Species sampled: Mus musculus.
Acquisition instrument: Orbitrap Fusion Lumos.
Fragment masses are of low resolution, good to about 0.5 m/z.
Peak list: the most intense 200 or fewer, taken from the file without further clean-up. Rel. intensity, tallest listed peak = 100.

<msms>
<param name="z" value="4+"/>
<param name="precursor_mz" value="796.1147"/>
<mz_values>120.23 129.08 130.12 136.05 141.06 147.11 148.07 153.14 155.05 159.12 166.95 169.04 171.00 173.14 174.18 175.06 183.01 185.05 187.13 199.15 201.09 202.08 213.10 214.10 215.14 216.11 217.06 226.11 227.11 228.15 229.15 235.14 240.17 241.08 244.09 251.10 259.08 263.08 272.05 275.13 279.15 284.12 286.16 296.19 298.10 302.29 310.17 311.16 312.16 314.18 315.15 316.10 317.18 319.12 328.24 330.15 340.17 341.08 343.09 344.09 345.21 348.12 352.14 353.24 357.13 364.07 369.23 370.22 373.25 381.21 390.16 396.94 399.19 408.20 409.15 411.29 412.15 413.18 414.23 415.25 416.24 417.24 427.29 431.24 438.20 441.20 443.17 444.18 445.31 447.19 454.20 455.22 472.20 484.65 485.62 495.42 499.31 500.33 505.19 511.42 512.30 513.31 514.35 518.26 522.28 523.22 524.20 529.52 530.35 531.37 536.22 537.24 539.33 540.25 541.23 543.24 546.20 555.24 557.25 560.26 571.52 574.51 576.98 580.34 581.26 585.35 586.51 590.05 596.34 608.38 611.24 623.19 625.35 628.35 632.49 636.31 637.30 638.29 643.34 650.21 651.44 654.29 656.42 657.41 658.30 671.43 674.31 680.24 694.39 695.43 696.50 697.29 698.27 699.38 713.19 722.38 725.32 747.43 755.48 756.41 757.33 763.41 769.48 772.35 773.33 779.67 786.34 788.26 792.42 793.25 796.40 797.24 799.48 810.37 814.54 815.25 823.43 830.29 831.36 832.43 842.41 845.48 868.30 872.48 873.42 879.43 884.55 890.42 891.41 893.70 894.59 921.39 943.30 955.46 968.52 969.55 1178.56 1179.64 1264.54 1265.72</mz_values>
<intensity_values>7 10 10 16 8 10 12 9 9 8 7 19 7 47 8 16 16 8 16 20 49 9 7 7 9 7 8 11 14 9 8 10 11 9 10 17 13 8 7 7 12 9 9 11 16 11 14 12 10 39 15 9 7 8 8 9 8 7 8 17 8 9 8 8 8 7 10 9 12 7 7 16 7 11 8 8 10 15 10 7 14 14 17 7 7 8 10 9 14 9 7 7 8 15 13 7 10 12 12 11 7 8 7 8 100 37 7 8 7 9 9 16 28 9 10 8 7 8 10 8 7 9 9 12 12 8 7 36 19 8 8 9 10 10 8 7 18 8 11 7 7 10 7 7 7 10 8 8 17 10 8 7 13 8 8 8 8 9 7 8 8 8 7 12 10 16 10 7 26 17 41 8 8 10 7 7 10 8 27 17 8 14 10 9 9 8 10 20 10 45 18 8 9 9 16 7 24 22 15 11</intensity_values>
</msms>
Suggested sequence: SLLLTDIS[Phospho]MENVPMDTYPIHHGDPSYR (95%)
Mass error: -0.0 ppm; Share of listed intensity explained: 27%; Source protein: Neurofibromin (Nf1, Q04690); Organism: Mus musculus; Residues whose order the peaks leave open: S1-L2, T5-D6, S8-V12, M14-Y17, P18-I19, P24-Y26
Peaks accounted for: {"522.28": "y4+", "201.09": "b2+", "173.14": "a2+", "893.70": "y15++", "314.18": "b3+", "523.22": "y4+ isotope", "590.05": "y10++ or y15-H2O+++", "831.36": "y7+", "1178.56": "y10+", "1179.64": "y10+ isotope", "637.30": "y5+", "694.39": "y6+", "832.43": "y7+ isotope", "427.29": "b4+", "175.06": "y1+", "968.52": "y8+", "136.05": "imm(Y)", "505.19": "y4-NH3+", "643.34": "b6+", "296.19": "b3-H2O+", "408.20": "y3-NH3+", "625.35": "b6-H2O+", "747.43": "b13++", "638.29": "y5+ isotope", "756.41": "b7+", "969.55": "y8+ isotope"}